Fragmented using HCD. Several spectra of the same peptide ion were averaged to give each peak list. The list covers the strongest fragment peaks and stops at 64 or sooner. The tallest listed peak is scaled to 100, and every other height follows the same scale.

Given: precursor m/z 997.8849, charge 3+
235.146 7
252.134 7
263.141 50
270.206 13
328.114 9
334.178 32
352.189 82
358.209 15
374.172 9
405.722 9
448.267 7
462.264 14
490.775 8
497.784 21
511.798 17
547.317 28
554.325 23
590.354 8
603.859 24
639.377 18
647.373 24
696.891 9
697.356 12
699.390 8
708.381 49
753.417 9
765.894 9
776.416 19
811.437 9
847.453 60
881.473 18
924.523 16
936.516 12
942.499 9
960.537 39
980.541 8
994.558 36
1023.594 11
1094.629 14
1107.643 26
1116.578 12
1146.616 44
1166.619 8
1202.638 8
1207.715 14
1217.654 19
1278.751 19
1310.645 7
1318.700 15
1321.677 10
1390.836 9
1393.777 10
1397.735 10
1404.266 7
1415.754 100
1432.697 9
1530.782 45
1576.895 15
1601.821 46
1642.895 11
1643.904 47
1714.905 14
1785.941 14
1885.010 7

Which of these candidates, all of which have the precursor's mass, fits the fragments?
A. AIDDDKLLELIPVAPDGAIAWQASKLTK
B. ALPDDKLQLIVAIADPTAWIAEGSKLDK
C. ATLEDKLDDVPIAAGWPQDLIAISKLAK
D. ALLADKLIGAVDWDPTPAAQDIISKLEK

B, i.e. ALPDDKLQLIVAIADPTAWIAEGSKLDK. Totals of matched b and y ions: 2 for A, 27 for B, 1 for C and 3 for D.

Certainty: very high
Explained peaks: internal PDD at 328.11, b9^2 at 497.78, b10^2 at 554.33, y5 at 590.35, b11^2 at 603.86, b12^2 at 639.38, y6 at 647.37, internal PDDKLQ at 697.36, y13^2 at 708.38, b7 at 753.42, y14^2 at 765.89, y7 at 776.42, y8 at 847.45, b8 at 881.47, y26^3 at 936.52, y9 at 960.54, b9 at 994.56, b10 at 1107.64, y10 at 1146.62, y11 at 1217.65, y12 at 1318.70, b13 at 1390.84, y13-18 at 1397.74, y26^2 at 1404.27, y13 at 1415.75, y14 at 1530.78, b15 at 1576.90, y15 at 1601.82, y16 at 1714.91, y17 at 1785.94, y18 at 1885.01